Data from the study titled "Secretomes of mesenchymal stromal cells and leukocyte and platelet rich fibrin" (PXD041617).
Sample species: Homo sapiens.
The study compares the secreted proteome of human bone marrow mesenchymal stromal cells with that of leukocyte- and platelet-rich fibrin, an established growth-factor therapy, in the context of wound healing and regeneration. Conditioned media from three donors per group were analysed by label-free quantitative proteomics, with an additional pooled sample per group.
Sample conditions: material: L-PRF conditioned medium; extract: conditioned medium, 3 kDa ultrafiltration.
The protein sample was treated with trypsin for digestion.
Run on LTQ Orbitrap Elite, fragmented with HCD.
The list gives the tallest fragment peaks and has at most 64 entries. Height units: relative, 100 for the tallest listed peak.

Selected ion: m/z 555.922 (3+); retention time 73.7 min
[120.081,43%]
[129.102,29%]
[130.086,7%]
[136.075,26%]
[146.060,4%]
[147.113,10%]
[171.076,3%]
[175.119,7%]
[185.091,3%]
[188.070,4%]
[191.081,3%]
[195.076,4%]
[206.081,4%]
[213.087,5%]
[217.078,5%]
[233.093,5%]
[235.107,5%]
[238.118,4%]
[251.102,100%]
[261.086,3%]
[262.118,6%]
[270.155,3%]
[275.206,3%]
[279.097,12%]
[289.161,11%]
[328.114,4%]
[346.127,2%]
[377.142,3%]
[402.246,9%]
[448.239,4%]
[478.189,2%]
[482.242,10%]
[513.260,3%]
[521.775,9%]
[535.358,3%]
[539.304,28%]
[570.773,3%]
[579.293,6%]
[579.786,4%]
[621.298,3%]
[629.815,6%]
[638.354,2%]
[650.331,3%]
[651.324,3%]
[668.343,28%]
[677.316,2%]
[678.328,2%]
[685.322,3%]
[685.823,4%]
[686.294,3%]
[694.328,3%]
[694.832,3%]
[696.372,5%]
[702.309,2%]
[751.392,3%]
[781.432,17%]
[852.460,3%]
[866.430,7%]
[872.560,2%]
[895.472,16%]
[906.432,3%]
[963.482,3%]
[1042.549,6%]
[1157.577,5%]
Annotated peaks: 120.081 is Imm-F, 136.075 is Imm-Y, 175.119 is y1, 251.102 is a2, 261.086 is b2-H2O, 262.118 is int FN, 270.155 is y4 2+, 279.097 is b2, 289.161 is y2, 328.114 is int ETD-H2O, 346.127 is int ETD, 377.142 is int DFN, 402.246 is y3, 448.239 is y7 2+, 513.260 is y8-NH3 2+, 521.775 is y8 2+, 539.304 is y4, 570.773 is y9-NH3 2+, 579.293 is y9 2+, 621.298 is y10-NH3 2+, 629.815 is y10 2+, 650.331 is y5-H2O, 651.324 is y5-NH3, 668.343 is y5, 685.322 is y11-H2O 2+, 685.823 is y11-NH3 2+, 694.328 is y11 2+, 694.832 is y11 2+ isotope, 781.432 is y6, 895.472 is y7, 1042.549 is y8, 1157.577 is y9
Call: DYETDFNLEHINR
Est. probability: 0.99
Cleavages seen: 11 of 12
Protein: Fibrocystin-L (PKHD1L1, Q86WI1)
Protein's organism: Homo sapiens
Observed mass: 1664.744 Da
Residues the ladder does not order: D1-Y2